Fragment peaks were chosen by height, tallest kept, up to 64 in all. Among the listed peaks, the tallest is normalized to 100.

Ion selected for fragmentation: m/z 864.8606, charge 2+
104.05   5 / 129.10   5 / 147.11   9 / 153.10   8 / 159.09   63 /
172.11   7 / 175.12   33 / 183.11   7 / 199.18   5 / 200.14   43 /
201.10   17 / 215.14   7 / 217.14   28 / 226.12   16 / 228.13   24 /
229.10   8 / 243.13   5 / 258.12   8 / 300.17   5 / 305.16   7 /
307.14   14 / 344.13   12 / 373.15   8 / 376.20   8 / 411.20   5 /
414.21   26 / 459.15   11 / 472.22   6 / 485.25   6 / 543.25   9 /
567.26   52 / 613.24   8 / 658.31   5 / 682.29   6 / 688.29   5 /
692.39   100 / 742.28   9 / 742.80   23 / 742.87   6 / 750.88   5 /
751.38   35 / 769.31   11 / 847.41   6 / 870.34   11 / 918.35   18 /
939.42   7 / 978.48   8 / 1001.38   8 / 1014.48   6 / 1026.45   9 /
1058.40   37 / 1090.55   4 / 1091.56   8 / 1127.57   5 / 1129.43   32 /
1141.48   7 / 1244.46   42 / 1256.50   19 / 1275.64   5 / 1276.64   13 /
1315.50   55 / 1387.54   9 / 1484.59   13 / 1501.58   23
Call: MIPMDDSGLSDPYC(cam)K [very likely]
Mods: carbamidomethylation on C14
Monoisotopic mass: 1727.7205 Da
Precursor error: -8.0 ppm
Backbone bonds with an ion: 11 of 14
Observed mass: 1727.707 Da
Order not fixed by the main ion series: M1-I2, G8-L9, P12-Y13
Peak annotations: 104.05 Imm-M; 129.10 y1-H2O; 147.11 y1; 217.14 a2; 307.14 y2; 344.13 internal-PMD; 459.15 internal-PMDD; 567.26 y4; 682.29 y5; 742.80 y13++; 769.31 y6; 939.42 y8; 1026.45 y9; 1141.48 y10; 1256.50 y11; 1387.54 y12; 1484.59 y13

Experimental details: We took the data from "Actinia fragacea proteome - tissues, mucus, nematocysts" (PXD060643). organism=Actinia fragacea. Experimental condition: material: nematocysts; extract: SDT buffer protein extract, trypsin digest. Digestion of the proteins employed trypsin. Instrument of acquisition: Q Exactive HF.